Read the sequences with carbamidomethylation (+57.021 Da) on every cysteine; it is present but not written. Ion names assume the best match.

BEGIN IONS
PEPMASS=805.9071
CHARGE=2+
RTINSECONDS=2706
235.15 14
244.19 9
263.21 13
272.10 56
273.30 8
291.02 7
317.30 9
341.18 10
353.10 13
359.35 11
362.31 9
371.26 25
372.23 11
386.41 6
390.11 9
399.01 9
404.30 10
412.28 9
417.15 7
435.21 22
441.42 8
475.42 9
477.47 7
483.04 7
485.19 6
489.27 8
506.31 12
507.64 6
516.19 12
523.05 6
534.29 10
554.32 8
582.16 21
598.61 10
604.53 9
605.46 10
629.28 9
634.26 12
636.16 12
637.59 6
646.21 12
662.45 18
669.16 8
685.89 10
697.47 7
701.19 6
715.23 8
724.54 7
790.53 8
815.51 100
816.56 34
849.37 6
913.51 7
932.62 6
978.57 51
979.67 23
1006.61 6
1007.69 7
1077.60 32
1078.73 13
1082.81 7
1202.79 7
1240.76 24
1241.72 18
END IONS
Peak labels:
404.30	y4
475.42	y5
604.53	y6
815.51	y8
978.57	y9
1077.60	y10
1240.76	y11
272.10	b3
371.26	b4
534.29	b5
1007.69	b9
386.41	y4-H2O
244.19	a3
506.31	a5
605.46	a6
816.56	y8 M+1
979.67	y9 M+1
1078.73	y10 M+1
1241.72	y11 M+1
Candidates:
#1 DGVVYVYPNEAAVSK [99%]
Formula: C73H111N17O24
Cleavages seen: 8 of 14
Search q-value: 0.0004
Order not shown by the fragments: D1-V3, P8-N9, A12-K15

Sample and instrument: Species sampled: Homo sapiens. Sample conditions: material: vastus lateralis muscle; clinical group: healthy, physically active; treatment: daily deuterium oxide (D2O) intake; time: day 8 of D2O intake. Cleavage enzyme: trypsin. Spectra from Q Exactive HF, fragmentation method HCD. Fragment m/z values are accurate only to about 0.5.